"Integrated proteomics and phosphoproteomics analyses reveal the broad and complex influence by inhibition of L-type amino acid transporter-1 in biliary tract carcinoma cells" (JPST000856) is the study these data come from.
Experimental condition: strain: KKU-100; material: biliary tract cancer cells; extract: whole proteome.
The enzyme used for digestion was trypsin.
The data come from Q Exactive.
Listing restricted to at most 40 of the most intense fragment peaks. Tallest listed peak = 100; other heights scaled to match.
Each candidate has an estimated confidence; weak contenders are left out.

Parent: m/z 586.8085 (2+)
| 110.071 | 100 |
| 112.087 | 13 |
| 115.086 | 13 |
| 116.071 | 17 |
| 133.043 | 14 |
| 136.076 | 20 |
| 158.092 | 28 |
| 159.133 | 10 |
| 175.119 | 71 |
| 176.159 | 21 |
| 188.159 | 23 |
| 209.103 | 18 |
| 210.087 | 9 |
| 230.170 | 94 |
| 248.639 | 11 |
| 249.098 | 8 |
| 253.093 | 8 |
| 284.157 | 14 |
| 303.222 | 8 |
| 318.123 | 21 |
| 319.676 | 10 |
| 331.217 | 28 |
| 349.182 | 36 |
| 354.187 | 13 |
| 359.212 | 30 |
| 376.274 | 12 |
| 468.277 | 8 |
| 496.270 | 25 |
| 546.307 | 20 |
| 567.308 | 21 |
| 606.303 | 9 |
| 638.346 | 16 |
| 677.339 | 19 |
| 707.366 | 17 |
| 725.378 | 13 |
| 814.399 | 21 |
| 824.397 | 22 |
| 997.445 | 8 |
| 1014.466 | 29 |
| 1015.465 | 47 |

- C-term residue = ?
  The residue is arginine (R).

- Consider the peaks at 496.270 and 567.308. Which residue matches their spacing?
  The residue mass of alanine (A) is 71.037, which matches the gap of 71.038.

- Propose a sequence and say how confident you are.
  {"(tmt)-EHAASLC(cam)R": 0.99}

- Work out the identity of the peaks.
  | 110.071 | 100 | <immonium H>
| 112.087 | 13 | <immonium R-NH3>
| 115.086 | 13 | <none>
| 116.071 | 17 | <none>
| 133.043 | 14 | <immonium C(cam)>
| 136.076 | 20 | <none>
| 158.092 | 28 | <y1-NH3>
| 159.133 | 10 | <none>
| 175.119 | 71 | <y1>
| 176.159 | 21 | <none>
| 188.159 | 23 | <none>
| 209.103 | 18 | <HA internal>
| 210.087 | 9 | <none>
| 230.170 | 94 | <cleaved tag>
| 248.639 | 11 | <none>
| 249.098 | 8 | <none>
| 253.093 | 8 | <none>
| 284.157 | 14 | <none>
| 303.222 | 8 | <none>
| 318.123 | 21 | <y2-NH3>
| 319.676 | 10 | <b4(2+)>
| 331.217 | 28 | <a1>
| 349.182 | 36 | <none>
| 354.187 | 13 | <b5-H2O(2+)>
| 359.212 | 30 | <b1>
| 376.274 | 12 | <none>
| 468.277 | 8 | <a2>
| 496.270 | 25 | <b2>
| 546.307 | 20 | <none>
| 567.308 | 21 | <b3>
| 606.303 | 9 | <y5>
| 638.346 | 16 | <b4>
| 677.339 | 19 | <y6>
| 707.366 | 17 | <b5-H2O>
| 725.378 | 13 | <b5>
| 814.399 | 21 | <y7>
| 824.397 | 22 | <none>
| 997.445 | 8 | <none>
| 1014.466 | 29 | <none>
| 1015.465 | 47 | <none>

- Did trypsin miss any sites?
  No.

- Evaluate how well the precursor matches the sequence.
  We calculate m/z 586.8058, so the error is +4.6 ppm.

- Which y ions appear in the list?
  y1, y5, y6 and y7.